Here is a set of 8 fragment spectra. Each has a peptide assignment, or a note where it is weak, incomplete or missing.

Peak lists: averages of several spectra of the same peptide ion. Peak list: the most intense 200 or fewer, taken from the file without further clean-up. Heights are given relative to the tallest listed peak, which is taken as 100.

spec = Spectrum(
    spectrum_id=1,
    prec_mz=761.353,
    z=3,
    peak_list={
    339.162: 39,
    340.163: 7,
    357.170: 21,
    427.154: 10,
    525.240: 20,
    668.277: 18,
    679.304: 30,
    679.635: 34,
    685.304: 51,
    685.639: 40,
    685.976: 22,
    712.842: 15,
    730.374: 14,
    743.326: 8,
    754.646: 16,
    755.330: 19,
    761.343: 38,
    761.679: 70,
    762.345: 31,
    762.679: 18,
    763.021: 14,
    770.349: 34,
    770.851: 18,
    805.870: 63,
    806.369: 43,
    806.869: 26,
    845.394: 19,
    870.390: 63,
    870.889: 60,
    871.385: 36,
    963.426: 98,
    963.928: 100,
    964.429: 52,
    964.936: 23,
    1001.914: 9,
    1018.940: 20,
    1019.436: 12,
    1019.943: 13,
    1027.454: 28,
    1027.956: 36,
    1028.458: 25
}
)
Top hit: EVQWEADQNHSLDELNAQR (90%)
Calculated mass: 2281.0360 Da
Fragment ions: 963.928 y16++ 13C | 963.426 y16++ | 761.679 prec+++ 13C | 870.390 y15++ | 805.870 y14++ | 870.889 y15++ 13C | 964.429 y16++ 13C2 | 685.304 y17+++ | 806.369 y14++ 13C | 685.639 y17+++ 13C | 339.162 b3-H2O | 761.343 prec+++ | 871.385 y15++ 13C2 | 1027.956 y17++ 13C | 770.349 y13++ | 1027.454 y17++ | 806.869 y14++ 13C2 | 1028.458 y17++ 13C2 | 964.936 y16++ 13C3 | 685.976 y17+++ 13C2 | 357.170 b3 | 1018.940 y17-NH3++ | 525.240 b4-H2O | 845.394 y7 | 755.330 prec-H2O+++ | 770.851 y13++ 13C | 712.842 y12++ | 730.374 y6 | 1019.943 y17-NH3++ 13C2 | 1019.436 y17-NH3++ 13C | 743.326 b6 | 340.163 b3-H2O 13C

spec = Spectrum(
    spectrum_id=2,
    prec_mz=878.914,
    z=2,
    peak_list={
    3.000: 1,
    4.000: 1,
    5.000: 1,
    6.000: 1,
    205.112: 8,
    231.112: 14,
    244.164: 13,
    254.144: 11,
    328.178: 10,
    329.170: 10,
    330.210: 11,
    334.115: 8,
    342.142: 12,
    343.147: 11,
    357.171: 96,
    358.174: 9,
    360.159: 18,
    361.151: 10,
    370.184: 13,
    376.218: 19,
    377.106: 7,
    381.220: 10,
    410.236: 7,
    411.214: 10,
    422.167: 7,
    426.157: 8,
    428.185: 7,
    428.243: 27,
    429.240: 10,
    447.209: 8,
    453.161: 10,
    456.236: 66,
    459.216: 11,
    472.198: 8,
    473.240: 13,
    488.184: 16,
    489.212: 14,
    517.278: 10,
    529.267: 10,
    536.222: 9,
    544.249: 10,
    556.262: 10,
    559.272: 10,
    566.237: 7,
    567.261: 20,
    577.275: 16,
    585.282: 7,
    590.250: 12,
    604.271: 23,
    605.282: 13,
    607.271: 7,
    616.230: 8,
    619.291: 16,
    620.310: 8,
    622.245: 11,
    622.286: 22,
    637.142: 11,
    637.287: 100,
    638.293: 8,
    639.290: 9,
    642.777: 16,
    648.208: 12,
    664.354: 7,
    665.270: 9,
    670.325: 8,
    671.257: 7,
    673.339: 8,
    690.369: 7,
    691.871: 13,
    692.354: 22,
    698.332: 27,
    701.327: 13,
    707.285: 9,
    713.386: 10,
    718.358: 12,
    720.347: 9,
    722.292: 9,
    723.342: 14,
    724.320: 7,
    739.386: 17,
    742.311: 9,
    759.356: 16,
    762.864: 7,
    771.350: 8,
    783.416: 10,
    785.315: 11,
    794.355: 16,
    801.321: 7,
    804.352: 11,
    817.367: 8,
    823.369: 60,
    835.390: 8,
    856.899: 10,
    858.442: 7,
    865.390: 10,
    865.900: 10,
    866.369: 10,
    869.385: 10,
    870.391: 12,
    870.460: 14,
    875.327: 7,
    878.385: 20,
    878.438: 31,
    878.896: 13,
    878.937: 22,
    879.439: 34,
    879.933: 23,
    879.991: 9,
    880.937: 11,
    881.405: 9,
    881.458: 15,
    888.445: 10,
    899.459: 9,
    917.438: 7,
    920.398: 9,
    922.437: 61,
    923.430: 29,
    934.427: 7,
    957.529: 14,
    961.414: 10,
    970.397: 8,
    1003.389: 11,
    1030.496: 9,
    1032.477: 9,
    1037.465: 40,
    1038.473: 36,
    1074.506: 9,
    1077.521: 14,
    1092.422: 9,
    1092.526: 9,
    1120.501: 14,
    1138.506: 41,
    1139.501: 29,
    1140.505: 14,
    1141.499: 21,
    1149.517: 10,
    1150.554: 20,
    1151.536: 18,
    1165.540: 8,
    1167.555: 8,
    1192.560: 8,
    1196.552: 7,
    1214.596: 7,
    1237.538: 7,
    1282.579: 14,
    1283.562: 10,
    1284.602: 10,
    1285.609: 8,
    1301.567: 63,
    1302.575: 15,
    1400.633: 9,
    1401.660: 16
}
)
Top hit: GADIVYTDVWASM[+15.9949]GQK (90%)
Calculated mass: 1755.8138 Da
Fragment ions: 637.287 y6 | 357.171 b4 | 456.236 b5 | 1301.567 y11 | 922.437 y8 | 823.369 y7 | 1138.506 y10 | 1037.465 y9 | 1038.473 y9 13C | 923.430 y8 13C | 1139.501 y10 13C | 428.243 a5 | 692.354 a7 | 376.218 internal-IVY | 619.291 b6 | 642.777 y11-NH3++ | 1302.575 y11 13C | 1120.501 b10 | 1140.505 y10 13C2 | 878.896 prec++ | 870.391 prec-NH3++ | 1283.562 y11-H2O | 429.240 a5 13C | 328.178 internal-DIV | 1074.506 y10-CH4SO | 720.347 b7 | 358.174 b4 13C | 1400.633 y12 | 1092.526 a10 | 638.293 y6 13C | 817.367 b8-H2O | 835.390 b8 | 858.442 y8-CH4SO | 934.427 b9

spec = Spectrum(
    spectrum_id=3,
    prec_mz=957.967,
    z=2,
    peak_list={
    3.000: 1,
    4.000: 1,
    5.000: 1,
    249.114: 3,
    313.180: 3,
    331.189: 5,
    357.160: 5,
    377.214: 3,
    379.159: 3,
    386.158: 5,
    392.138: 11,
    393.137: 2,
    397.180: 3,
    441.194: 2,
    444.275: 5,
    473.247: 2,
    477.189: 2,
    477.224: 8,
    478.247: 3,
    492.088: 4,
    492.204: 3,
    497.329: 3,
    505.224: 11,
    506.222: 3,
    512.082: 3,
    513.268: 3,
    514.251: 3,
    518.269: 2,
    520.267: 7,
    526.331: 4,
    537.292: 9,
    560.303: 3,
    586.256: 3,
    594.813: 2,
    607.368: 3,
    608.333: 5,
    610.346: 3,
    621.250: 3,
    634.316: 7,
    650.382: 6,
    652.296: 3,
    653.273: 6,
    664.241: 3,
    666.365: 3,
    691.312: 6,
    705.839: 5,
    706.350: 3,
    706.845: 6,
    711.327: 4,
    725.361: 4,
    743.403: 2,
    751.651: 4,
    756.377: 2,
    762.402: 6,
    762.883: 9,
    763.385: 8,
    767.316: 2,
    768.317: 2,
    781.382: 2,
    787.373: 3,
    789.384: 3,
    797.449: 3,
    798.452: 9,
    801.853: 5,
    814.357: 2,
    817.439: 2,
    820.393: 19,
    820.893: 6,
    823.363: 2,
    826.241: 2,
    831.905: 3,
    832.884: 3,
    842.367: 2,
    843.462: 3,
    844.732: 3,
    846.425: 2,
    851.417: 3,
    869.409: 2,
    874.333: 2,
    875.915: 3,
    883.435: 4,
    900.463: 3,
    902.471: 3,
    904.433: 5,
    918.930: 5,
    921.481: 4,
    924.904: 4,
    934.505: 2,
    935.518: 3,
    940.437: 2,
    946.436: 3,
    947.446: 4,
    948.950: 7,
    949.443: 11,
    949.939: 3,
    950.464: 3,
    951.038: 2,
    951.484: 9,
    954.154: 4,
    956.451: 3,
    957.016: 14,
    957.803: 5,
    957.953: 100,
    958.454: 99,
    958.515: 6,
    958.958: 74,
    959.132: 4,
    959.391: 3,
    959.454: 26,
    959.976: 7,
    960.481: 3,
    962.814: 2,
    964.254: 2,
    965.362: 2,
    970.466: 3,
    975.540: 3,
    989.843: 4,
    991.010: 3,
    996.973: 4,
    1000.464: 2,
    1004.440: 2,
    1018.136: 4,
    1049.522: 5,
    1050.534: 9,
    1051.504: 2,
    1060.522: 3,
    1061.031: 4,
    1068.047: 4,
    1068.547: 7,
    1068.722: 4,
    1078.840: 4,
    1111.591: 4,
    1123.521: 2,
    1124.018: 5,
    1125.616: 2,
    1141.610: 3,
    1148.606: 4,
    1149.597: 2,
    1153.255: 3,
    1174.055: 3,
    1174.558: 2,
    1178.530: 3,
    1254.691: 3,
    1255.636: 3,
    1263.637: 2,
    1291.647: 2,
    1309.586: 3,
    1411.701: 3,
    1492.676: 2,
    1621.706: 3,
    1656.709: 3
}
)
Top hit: FEDIFDVDHFINYLK (99%)
Calculated mass: 1913.9200 Da
Fragment ions: 957.953 prec++ | 958.454 prec++ 13C | 958.958 prec++ 13C2 | 959.454 prec++ 13C3 | 392.138 b3 | 949.443 prec-NH3++ | 505.224 b4 | 537.292 y4 | 477.224 a4 | 520.267 y4-NH3 | 948.950 prec-H2O++ | 650.382 y5 | 762.402 y12++ | 1049.522 y8 | 705.839 y11++ | 1148.606 y9 | 949.939 prec-NH3++ 13C | 506.222 b4 13C | 249.114 a2 | 652.296 b5 | 875.915 b14-H2O++ | 797.449 y6 | 706.350 y11++ 13C | 393.137 b3 13C | 477.189 internal-FDVD | 1263.637 y10 | 767.316 b6 | 1149.597 y9 13C | 934.505 y7 | 1492.676 b12

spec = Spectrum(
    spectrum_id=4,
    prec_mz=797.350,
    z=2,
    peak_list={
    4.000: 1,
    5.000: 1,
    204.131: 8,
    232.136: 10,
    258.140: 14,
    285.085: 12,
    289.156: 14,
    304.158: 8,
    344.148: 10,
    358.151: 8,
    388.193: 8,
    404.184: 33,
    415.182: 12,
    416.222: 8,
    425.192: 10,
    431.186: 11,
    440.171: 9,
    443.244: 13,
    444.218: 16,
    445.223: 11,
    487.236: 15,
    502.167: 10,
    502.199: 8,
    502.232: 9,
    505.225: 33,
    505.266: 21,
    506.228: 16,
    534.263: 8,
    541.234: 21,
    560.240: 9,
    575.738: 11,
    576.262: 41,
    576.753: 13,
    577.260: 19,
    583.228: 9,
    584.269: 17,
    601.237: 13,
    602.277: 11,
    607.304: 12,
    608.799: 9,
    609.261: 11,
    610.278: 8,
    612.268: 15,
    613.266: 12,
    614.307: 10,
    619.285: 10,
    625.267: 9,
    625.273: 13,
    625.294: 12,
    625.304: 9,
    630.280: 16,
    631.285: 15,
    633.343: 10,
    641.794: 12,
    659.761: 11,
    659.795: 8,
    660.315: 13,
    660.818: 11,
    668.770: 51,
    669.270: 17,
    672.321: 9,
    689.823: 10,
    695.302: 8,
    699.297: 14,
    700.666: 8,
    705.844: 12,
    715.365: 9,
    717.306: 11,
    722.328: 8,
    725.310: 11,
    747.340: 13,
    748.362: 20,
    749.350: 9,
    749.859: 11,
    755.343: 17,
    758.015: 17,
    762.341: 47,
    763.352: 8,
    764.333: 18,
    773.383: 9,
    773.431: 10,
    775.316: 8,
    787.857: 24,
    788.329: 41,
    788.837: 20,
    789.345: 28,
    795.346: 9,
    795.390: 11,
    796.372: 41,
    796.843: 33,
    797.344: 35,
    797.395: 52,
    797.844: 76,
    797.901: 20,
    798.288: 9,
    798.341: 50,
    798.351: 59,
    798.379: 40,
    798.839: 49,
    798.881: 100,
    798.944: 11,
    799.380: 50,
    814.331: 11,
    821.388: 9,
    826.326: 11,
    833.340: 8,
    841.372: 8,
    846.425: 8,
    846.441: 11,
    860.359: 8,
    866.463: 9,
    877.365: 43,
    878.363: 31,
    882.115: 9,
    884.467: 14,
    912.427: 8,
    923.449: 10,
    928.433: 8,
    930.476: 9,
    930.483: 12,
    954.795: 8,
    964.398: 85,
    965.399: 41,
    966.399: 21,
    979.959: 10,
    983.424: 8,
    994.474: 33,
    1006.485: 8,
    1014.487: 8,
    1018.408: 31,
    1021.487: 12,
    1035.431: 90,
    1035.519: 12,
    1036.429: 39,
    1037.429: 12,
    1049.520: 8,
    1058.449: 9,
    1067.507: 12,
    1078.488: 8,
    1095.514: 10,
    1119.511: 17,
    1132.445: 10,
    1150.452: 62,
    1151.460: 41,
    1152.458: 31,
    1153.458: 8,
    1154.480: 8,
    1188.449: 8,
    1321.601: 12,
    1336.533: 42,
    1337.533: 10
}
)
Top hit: GSIWDASDWATDGGR (99%)
Calculated mass: 1592.6855 Da
Fragment ions: 1035.431 y10 | 964.398 y9 | 1150.452 y11 | 668.770 y12++ | 762.341 y7 | 877.365 y8 | 1336.533 y12 | 965.399 y9 13C | 788.329 prec-H2O++ | 1151.460 y11 13C | 576.262 y6 | 1036.429 y10 13C | 797.344 prec++ | 505.225 y5 | 404.184 y4 | 1152.458 y11 13C2 | 1018.408 b9 | 878.363 y8 13C | 789.345 prec-H2O++ 13C2 | 966.399 y9 13C2 | 541.234 b5-H2O | 788.837 prec-H2O++ 13C | 577.260 y6 13C | 669.270 y12++ 13C | 506.228 y5 13C | 444.218 b4 | 630.280 b6 | 612.268 b6-H2O | 258.140 b3 | 699.297 b7-H2O | 289.156 y3 | 1037.429 y10 13C2 | 814.331 b8-H2O | 717.306 b7 | 575.738 y11++ | 725.310 y13++ | 602.277 a6 | 659.761 y12-H2O++ | 1337.533 y12 13C | 1132.445 y11-H2O | 232.136 y2 | 416.222 a4 | 763.352 y7 13C | 1153.458 y11 13C3

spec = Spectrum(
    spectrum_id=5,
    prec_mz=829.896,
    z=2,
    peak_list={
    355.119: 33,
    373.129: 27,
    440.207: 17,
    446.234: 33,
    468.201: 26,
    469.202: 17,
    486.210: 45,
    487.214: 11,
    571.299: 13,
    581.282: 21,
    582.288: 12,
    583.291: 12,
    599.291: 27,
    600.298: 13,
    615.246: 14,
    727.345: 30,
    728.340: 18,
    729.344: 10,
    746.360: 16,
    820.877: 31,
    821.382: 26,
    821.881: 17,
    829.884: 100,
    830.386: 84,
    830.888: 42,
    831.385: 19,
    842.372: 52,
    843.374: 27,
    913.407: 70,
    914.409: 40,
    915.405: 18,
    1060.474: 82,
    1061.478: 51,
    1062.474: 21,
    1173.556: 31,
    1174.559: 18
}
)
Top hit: EQDLLFAN[+0.9840]GSHPAMK (99%)
Calculated mass: 1657.7770 Da
Fragment ions: 829.884 prec++ | 830.386 prec++ 13C | 1060.474 y10 | 913.407 y9 | 842.372 y8 | 1061.478 y10 13C | 486.210 b4 | 830.888 prec++ 13C2 | 914.409 y9 13C | 355.119 b3-H2O | 446.234 y4 | 1173.556 y11 | 820.877 prec-H2O++ | 727.345 y7 | 373.129 b3 | 843.374 y8 13C | 599.291 b5 | 821.382 prec-H2O++ 13C | 468.201 b4-H2O | 1062.474 y10 13C2 | 581.282 b5-H2O | 831.385 prec++ 13C3 | 728.340 y7 13C | 915.405 y9 13C2 | 1174.559 y11 13C | 821.881 prec-H2O++ 13C2 | 746.360 b6 | 571.299 a5 | 600.298 b5 13C | 583.291 y5 | 582.288 b5-H2O 13C | 487.214 b4 13C | 729.344 y7 13C2

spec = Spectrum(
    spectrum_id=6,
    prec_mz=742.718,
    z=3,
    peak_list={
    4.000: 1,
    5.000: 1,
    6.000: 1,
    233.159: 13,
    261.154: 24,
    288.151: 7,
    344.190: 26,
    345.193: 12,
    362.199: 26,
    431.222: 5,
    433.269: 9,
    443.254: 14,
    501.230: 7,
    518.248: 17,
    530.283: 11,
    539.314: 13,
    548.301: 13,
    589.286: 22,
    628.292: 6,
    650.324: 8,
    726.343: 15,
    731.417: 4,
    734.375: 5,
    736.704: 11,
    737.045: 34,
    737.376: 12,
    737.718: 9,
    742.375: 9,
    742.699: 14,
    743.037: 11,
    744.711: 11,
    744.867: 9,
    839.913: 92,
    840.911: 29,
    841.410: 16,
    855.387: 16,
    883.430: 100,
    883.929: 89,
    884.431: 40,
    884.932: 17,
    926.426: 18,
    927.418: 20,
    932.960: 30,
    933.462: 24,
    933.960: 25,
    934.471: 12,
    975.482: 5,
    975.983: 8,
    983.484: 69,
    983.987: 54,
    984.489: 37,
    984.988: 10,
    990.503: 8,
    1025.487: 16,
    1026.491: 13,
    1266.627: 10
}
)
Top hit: FLTVSPDSIQLVAEHAAANN[+0.9840]K (65%); else FLTVSPDSIQLVAEHAAAN[+0.9840]NK (35%)
Same sequence; the site is what is uncertain.
Fragment ions (best match): 883.430 y17++ | 839.913 y16++ | 883.929 y17++ 13C | 983.484 y19++ | 983.987 y19++ 13C | 884.431 y17++ 13C2 | 984.489 y19++ 13C2 | 932.960 y18++ | 362.199 b3 | 344.190 b3-H2O | 933.960 y18++ 13C2 | 261.154 b2 | 933.462 y18++ 13C | 589.286 y6 | 927.418 y9 13C | 926.426 y9 | 518.248 y5 | 884.932 y17++ 13C3 | 1025.487 y10 | 855.387 y8 | 726.343 y7 | 742.699 prec+++ | 233.159 a2 | 548.301 b5 | 1026.491 y10 13C | 345.193 b3-H2O 13C | 934.471 y18++ 13C3 | 736.704 prec-H2O+++ | 743.037 prec+++ 13C | 1266.627 y12 | 984.988 y19++ 13C3 | 288.151 internal-TVS

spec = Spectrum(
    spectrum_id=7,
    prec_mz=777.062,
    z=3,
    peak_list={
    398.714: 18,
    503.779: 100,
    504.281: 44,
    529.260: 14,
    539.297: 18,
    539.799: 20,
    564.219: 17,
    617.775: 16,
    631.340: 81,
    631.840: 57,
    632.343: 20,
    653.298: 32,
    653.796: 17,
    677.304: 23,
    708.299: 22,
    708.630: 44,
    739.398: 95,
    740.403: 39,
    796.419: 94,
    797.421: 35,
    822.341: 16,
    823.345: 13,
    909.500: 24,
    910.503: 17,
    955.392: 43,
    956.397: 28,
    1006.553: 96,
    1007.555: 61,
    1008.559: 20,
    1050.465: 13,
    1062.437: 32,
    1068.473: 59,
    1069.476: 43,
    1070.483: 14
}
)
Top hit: FVDSDLYDLPSAPLGPLEGAPR (90%)
Calculated mass: 2328.1638 Da
Fragment ions: 503.779 y10++ | 1006.553 y10 | 739.398 y7 | 796.419 y8 | 631.340 y13++ | 1007.555 y10 13C | 1068.473 b9 | 631.840 y13++ 13C | 504.281 y10++ 13C | 1069.476 b9 13C | 955.392 b8 | 740.403 y7 13C | 797.421 y8 13C | 956.397 b8 13C | 909.500 y9 | 677.304 b6 | 632.343 y13++ 13C2 | 1008.559 y10 13C2 | 539.799 y11++ 13C | 398.714 y8++ | 539.297 y11++ | 910.503 y9 13C | 564.219 b5 | 529.260 y5 | 1070.483 b9 13C2 | 1050.465 b9-H2O

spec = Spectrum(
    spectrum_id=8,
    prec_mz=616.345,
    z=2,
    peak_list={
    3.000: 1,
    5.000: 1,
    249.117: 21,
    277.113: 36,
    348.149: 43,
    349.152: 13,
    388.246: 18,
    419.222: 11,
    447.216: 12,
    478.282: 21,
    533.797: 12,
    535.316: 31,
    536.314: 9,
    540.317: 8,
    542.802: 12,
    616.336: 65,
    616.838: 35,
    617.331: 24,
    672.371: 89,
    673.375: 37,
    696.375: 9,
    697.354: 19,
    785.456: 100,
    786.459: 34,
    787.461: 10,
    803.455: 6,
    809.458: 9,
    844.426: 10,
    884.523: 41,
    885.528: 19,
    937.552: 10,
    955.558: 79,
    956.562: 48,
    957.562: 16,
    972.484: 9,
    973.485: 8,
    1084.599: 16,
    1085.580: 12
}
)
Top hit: FEAVIHFAGLK (99%)
Calculated mass: 1230.6761 Da
Fragment ions: 785.456 y7 | 672.371 y6 | 955.558 y9 | 616.336 prec++ | 956.562 y9 13C | 348.149 b3 | 884.523 y8 | 673.375 y6 13C | 277.113 b2 | 616.838 prec++ 13C | 786.459 y7 13C | 535.316 y5 | 617.331 prec++ 13C2 | 249.117 a2 | 478.282 y9++ | 885.528 y8 13C | 697.354 b6 | 388.246 y4 | 957.562 y9 13C2 | 1084.599 y10 | 349.152 b3 13C | 533.797 y10-H2O++ | 542.802 y10++ | 447.216 b4 | 419.222 a4 | 844.426 b7 | 787.461 y7 13C2 | 536.314 y5 13C | 972.484 b9 | 973.485 b9 13C

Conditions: Organism: Zea mays. Fragmented by CID.